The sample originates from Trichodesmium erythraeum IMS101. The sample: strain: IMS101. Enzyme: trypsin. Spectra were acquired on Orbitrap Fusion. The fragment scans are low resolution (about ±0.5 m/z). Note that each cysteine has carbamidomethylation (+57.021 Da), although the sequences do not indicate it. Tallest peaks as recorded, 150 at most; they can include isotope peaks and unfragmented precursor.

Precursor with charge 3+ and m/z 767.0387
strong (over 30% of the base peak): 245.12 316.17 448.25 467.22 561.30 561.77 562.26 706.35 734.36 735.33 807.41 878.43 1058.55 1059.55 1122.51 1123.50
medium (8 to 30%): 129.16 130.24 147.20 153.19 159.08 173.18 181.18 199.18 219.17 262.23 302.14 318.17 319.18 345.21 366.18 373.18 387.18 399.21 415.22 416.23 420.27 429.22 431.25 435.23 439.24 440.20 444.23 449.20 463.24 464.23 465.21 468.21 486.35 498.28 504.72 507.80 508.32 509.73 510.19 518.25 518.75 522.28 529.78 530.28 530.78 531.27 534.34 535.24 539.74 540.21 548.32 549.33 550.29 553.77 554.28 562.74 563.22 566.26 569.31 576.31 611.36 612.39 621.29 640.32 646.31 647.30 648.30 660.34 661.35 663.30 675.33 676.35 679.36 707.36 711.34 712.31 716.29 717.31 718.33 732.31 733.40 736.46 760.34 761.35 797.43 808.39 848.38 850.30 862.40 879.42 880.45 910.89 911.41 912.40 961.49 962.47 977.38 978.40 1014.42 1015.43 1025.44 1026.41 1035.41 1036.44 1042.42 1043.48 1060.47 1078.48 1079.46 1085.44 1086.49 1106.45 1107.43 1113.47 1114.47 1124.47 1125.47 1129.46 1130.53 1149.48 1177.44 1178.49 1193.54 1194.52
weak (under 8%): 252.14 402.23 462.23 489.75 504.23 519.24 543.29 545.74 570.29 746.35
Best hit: ANSGHPGLPM(ox)GAAPM(ox)AFVLWDK - 0.98
Intensity explained: 35%; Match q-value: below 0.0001; Species: Trichodesmium erythraeum; Order taken from the database: A1-H5, P6-G7, P9-M10
Interpreted peaks: y1 = 147.20 | y2 = 262.23 | y3 = 448.25 | y4 = 561.30 | y5 = 660.34 | y6 = 807.41 | y7 = 878.43 | y8 = 1025.44 | y9 = 1122.51 | y9^2+ = 562.26 | y10 = 1193.54 | b5 = 467.22 | b7 = 621.29 | b8 = 734.36 | b10^2+ = 489.75 | b11 = 1035.41 | b11^2+ = 518.25 | b12 = 1106.45 | b12^2+ = 553.77 | b13 = 1177.44 | b15^2+ = 711.34 | y4-H2O = 543.29 | y8-H2O^2+ = 504.23 | b8-NH3 = 717.31 | a3 = 245.12 | a8 = 706.35 | imm W = 159.08 | b5 isotope = 468.21 | b8 isotope = 735.33 | y6 isotope = 808.39 | y7 isotope = 879.42 | y8 isotope = 1026.41 | b12 isotope = 1107.43